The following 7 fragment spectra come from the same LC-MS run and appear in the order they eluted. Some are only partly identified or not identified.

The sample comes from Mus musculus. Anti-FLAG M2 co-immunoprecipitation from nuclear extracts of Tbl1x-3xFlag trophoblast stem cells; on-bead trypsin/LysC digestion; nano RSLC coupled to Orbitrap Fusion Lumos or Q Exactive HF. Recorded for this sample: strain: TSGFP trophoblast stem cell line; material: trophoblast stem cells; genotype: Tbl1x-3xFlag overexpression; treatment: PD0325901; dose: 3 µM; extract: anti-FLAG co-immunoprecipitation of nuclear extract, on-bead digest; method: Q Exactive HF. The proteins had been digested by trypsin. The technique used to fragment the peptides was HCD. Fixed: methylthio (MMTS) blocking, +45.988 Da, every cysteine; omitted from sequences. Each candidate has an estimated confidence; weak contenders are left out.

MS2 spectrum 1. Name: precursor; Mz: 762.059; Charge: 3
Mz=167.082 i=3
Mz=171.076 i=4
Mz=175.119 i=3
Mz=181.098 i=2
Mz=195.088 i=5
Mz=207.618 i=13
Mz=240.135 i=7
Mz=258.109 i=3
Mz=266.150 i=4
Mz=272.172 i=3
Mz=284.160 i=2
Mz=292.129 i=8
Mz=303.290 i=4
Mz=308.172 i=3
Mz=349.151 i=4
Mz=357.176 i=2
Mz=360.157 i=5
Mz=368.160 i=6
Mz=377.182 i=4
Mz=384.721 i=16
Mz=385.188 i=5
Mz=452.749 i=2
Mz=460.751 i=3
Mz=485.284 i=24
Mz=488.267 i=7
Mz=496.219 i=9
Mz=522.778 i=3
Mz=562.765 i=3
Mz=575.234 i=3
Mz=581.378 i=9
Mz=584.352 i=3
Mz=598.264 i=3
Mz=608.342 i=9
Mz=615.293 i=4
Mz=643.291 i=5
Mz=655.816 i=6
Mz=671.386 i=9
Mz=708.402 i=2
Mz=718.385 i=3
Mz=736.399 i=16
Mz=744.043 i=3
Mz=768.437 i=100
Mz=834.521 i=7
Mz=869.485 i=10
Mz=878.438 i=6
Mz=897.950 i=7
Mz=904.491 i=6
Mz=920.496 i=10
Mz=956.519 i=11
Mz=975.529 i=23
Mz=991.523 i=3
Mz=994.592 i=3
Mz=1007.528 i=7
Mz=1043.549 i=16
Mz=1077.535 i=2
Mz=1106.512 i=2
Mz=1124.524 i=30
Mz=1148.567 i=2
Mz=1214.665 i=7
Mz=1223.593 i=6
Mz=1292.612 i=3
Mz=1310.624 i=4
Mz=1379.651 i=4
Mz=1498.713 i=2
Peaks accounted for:
y1 175.119
y5 485.284
y6 584.352
y7 671.386
y8 768.437
y8(2+) 384.721
y9 869.485
y10 956.519
y11 1043.549
b2-NH3 240.135
b6-NH3 608.342
b8-NH3 736.399
b10-NH3 904.491
b10-NH3(2+) 452.749
b11-NH3 975.529
b11-NH3(2+) 488.267
b12-NH3 1124.524
b12-NH3(2+) 562.765
b13-NH3 1223.593
b14-NH3 1310.624
b14-NH3(2+) 655.816
b16-NH3 1498.713
internal PSV-H2O 266.150
internal PSV 284.160
internal PAACVS 575.234
Ranked matches:
- QKPTGIGAPAACVSSTPSVPAAAR with an M+1 precursor (confidence 0.90)
Cleavages seen: 8 of 23
Source protein: Symplekin (Sympk, Q80X82)
Protein positions: 1173-1196
Measured neutral mass: 2283.155 Da (M+1 peak)

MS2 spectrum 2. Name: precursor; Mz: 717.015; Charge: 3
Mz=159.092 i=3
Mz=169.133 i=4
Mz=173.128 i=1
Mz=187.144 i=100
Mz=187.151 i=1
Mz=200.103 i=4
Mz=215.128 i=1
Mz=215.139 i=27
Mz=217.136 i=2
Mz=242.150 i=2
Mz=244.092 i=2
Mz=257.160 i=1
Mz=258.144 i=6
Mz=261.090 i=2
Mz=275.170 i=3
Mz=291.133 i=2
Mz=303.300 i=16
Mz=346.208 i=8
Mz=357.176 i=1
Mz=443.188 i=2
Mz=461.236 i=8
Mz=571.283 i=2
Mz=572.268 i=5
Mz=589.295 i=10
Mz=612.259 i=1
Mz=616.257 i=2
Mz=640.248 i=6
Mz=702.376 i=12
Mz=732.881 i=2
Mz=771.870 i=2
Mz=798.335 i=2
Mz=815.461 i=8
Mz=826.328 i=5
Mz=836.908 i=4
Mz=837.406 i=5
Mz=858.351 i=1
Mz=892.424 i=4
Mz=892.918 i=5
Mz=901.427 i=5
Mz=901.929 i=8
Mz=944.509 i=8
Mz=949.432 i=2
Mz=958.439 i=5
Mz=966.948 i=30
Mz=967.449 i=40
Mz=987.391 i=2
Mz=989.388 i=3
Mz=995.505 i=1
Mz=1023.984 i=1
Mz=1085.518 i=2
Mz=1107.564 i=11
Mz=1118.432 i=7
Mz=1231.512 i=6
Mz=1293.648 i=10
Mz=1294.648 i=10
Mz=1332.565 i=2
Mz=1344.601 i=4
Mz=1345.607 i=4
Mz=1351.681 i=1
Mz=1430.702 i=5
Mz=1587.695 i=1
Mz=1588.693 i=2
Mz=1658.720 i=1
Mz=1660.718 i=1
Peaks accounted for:
y2 275.170
y3 346.208
y4 461.236
y5 589.295
y6 702.376
y7 815.461
y8 944.509
y9 1107.564
y10 1293.648
y11 1430.702
y13(2+) 836.908
y15(2+) 966.948
b2 215.139
b10 1332.565
y2-H2O 257.160
y2-NH3 258.144
y5-H2O 571.283
y5-NH3 572.268
y15-NH3(2+) 958.439
a2 187.144
internal AQ 200.103
internal IQ 242.150
internal EN 244.092
internal ME 261.090
internal IQD 357.176
internal QDAQ 443.188
imm(W) 159.092
y13(2+) M+1 837.406
y15(2+) M+1 967.449
y10 M+1 1294.648
Ranked matches:
- TLMENQHWYELIQDAQK with an M+2 precursor (confidence 0.99)
Cleavages seen: 12 of 16
Source protein: Probable helicase senataxin (Setx, A2AKX3)
Protein positions: 2403-2419
Measured neutral mass: 2148.023 Da (M+2 peak)

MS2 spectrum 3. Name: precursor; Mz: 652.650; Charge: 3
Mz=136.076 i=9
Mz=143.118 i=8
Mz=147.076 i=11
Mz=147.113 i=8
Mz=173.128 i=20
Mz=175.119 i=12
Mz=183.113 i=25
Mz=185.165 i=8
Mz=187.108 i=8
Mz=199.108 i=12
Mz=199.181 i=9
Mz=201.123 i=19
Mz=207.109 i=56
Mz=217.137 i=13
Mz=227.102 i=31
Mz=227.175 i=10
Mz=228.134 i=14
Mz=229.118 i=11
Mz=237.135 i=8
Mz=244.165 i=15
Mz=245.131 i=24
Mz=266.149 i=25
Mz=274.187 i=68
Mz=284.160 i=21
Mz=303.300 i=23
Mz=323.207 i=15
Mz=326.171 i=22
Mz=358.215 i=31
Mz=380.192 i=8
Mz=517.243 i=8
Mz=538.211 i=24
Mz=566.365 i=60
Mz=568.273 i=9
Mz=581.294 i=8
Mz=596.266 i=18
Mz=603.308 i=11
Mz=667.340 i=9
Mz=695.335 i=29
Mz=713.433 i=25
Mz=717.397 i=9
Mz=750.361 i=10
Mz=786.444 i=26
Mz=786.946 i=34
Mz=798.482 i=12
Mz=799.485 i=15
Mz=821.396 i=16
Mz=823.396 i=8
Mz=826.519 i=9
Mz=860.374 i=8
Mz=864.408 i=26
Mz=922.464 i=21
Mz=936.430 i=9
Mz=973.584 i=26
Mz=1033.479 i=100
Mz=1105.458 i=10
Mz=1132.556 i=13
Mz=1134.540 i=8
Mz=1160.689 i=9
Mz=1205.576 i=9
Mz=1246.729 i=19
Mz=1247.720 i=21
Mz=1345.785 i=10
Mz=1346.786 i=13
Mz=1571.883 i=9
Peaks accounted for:
y1 175.119
y2 274.187
y4 538.211
y6 750.361
y7 821.396
y8 936.430
y9 1033.479
y9(2+) 517.243
y10 1132.556
y15(2+) 864.408
b3 228.134
b8 823.396
b9 922.464
b11 1134.540
b12 1205.576
internal LEH 380.192
Ranked matches:
- GAVSELEHVPDAVLCDVR with an M+1 precursor (confidence 0.99)
Cleavages seen: 9 of 17
Source protein: F-box/WD repeat-containing protein 8 (Fbxw8, Q8BIA4)
Protein positions: 200-217
Measured neutral mass: 1954.928 Da (M+1 peak)

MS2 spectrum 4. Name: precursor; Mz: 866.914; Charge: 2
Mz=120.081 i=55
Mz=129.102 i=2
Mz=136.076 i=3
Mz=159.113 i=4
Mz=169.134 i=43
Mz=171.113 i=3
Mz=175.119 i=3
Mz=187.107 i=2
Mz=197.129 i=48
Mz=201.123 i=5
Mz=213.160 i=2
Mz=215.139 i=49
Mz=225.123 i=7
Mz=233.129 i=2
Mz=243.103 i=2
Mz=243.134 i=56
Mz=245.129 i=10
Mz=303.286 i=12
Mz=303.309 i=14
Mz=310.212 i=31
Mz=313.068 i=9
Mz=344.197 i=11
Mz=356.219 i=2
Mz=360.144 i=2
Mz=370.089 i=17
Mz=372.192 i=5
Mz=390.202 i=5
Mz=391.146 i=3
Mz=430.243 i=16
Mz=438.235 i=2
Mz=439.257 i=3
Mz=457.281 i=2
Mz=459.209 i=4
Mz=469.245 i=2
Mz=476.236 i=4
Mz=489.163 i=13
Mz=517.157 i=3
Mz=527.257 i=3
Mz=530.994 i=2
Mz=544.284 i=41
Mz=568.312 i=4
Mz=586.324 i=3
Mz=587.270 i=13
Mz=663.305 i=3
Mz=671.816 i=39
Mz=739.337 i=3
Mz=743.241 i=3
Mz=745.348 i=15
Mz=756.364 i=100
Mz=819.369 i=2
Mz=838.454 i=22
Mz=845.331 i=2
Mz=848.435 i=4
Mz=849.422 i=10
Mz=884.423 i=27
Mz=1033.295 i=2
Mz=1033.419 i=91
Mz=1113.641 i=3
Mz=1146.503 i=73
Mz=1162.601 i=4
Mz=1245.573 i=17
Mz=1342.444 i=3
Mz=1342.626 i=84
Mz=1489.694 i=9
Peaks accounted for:
y1 175.119
y4 430.243
y5 544.284
y7 756.364
y8 884.423
y9 1033.419
y10 1146.503
y11 1245.573
y12 1342.626
y12(2+) 671.816
y13 1489.694
y13(2+) 745.348
b2 243.134
b3 390.202
b5 586.324
y5-NH3 527.257
y7-NH3 739.337
y12-NH3(2+) 663.305
b2-H2O 225.123
b3-H2O 372.192
b4-H2O 469.245
b5-H2O 568.312
a2 215.139
internal PV-CO 169.134
internal PV 197.129
internal VL 213.160
internal FP 245.129
internal PVL 310.212
internal FPV 344.197
internal LCQ 391.146
internal LFPV 457.281
internal PVLC 459.209
internal PVLCQ 587.270
imm(F) 120.081
Ranked matches:
- ELFPVLCQPDNPSAR with an M+1 precursor (confidence 0.99)
Cleavages seen: 10 of 14
Source protein: ATP-dependent RNA helicase DHX8 (Dhx8, A2A4P0)
Protein positions: 117-131
Measured neutral mass: 1731.813 Da (M+1 peak)

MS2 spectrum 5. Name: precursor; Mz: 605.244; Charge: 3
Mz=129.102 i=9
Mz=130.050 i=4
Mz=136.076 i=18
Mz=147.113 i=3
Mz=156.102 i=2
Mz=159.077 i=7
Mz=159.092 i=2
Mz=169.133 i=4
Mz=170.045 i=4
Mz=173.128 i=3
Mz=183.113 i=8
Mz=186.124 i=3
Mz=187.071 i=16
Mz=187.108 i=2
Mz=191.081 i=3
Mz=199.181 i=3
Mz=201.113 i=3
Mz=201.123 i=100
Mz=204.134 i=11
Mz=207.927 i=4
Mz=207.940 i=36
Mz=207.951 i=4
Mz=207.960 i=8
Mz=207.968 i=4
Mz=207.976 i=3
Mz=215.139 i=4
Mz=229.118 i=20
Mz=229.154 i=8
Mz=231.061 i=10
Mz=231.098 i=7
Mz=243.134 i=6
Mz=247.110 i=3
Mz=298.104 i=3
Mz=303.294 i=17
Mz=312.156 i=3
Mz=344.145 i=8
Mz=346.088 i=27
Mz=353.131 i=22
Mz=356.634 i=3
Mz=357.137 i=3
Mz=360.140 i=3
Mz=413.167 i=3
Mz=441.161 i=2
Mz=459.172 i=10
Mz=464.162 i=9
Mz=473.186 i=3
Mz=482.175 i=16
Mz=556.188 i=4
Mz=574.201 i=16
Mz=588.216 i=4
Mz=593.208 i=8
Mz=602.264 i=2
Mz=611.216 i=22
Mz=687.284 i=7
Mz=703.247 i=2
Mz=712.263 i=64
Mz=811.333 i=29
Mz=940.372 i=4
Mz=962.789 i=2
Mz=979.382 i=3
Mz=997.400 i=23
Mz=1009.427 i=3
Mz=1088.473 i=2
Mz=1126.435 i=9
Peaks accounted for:
y1 147.113
y2 204.134
y3 353.131
y4 482.175
y5 611.216
y6 712.263
y6(2+) 356.634
y7 811.333
y8 940.372
y9 997.400
y10 1126.435
b2 229.118
b3 344.145
b4 459.172
b5 574.201
b6 687.284
y1-H2O 129.102
y2-H2O 186.124
y2-NH3 187.108
y4-H2O 464.162
y5-H2O 593.208
y9-H2O 979.382
b4-H2O 441.161
b5-H2O 556.188
a2 201.123
internal EG-CO 159.077
internal EG 187.071
internal LE-CO 215.139
internal DD 231.061
internal TE 231.098
internal LE 243.134
internal DDD 346.088
internal TEE 360.140
internal DDLE 473.186
y6(2+) M+1 357.137
Ranked matches:
- DIDDDLEGEVTEECGK with an M+1 precursor (confidence 0.99)
Cleavages seen: 14 of 15
Source protein: Poly(U)-binding-splicing factor PUF60 (Puf60, Q3UEB3)
Protein positions: 479-494
Measured neutral mass: 1812.710 Da (M+1 peak)

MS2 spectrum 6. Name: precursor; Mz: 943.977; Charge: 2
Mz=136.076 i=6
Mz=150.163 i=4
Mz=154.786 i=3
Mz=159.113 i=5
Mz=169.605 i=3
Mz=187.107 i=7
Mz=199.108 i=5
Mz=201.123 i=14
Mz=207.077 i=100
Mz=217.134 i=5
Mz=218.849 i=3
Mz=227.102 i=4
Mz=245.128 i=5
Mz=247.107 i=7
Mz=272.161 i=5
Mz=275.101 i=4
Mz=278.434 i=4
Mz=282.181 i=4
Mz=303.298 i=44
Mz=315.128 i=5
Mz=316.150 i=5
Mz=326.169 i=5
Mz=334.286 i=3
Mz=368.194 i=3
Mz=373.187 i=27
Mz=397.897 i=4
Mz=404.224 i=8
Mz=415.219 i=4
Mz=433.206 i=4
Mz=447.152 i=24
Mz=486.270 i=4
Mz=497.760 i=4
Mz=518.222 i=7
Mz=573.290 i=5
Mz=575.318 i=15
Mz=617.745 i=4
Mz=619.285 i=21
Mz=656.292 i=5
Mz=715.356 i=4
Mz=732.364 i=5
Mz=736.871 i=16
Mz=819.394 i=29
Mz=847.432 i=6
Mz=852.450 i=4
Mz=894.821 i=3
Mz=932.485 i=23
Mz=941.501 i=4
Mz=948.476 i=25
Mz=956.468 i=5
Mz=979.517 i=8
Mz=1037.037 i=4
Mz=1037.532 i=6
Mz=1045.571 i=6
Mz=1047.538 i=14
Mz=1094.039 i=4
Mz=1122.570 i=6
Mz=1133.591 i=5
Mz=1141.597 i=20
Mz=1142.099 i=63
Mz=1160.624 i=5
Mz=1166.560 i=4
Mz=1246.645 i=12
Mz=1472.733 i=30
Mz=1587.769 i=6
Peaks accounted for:
y4 433.206
y5 619.285
y6 732.364
y7 819.394
y8 932.485
y9 1045.571
y11 1246.645
y13 1472.733
y13(2+) 736.871
y14 1587.769
b2 187.107
b4 415.219
y10-H2O 1141.597
b3-H2O 282.181
a2 159.113
internal SID 316.150
internal IDP 326.169
Ranked matches:
- VSIDPESNIISIWNN(deam)GK (confidence 0.75)
- VSIDPESNIISIWN(deam)NGK (confidence 0.20)
Source protein: DNA topoisomerase 2-beta (Top2b, Q64511)
Protein positions: 116-132
Measured neutral mass: 1885.939 Da

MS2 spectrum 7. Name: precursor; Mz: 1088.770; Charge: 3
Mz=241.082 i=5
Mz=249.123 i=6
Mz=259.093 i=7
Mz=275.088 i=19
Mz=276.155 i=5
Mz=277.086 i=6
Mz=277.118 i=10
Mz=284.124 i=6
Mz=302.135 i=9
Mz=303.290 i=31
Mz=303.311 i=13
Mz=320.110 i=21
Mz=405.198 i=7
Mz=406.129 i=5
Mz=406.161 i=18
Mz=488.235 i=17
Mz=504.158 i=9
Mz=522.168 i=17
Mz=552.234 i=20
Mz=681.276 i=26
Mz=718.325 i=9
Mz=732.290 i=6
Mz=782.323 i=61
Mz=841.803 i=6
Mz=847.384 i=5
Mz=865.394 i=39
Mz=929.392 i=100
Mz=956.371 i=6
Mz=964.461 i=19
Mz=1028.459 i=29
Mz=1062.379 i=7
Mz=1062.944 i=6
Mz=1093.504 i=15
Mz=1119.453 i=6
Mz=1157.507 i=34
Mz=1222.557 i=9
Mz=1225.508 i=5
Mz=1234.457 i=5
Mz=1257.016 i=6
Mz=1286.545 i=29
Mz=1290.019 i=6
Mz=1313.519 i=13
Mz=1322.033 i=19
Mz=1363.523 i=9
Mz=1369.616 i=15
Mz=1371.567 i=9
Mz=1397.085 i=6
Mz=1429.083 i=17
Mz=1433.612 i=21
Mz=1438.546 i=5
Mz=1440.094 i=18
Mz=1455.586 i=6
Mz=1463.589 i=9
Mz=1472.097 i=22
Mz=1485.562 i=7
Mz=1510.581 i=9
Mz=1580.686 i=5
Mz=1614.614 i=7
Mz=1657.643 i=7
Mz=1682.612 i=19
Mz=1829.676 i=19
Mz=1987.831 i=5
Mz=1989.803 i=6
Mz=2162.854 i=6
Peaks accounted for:
y2 276.155
y3 405.198
y4 552.234
y5 681.276
y6 782.323
y7 929.392
y8 1028.459
y9 1157.507
y10 1286.545
y11 1433.612
y12 1580.686
y15 1987.831
y16(2+) 1062.944
y19(2+) 1257.016
y23(2+) 1472.097
b3 320.110
b5 522.168
b12 1438.546
b14 1682.612
b14(2+) 841.803
b15 1829.676
y4-CH4SO 488.235
y6-CH4SO 718.325
y7-CH4SO 865.394
y8-CH4SO 964.461
y9-CH4SO 1093.504
y11-CH4SO 1369.616
y23-CH4SO(2+) 1440.094
y23-NH3(2+) 1463.589
b5-H2O 504.158
b24-NH3(2+) 1485.562
internal EE-H2O 241.082
internal FT 249.123
internal EE 259.093
internal EM(ox) 277.086
internal EF 277.118
internal VSD-H2O 284.124
internal VSD 302.135
internal EM(ox)E 406.129
internal FEE 406.161
Ranked matches:
- CAVSDVEMQEHYDEFFEEVFTEM(ox)EEK with an M+2 precursor (confidence 0.99)
Cleavages seen: 17 of 25
Source protein: Splicing factor U2AF 35 kDa subunit (U2af1, Q9D883)
Protein positions: 67-92
Measured neutral mass: 3263.288 Da (M+2 peak)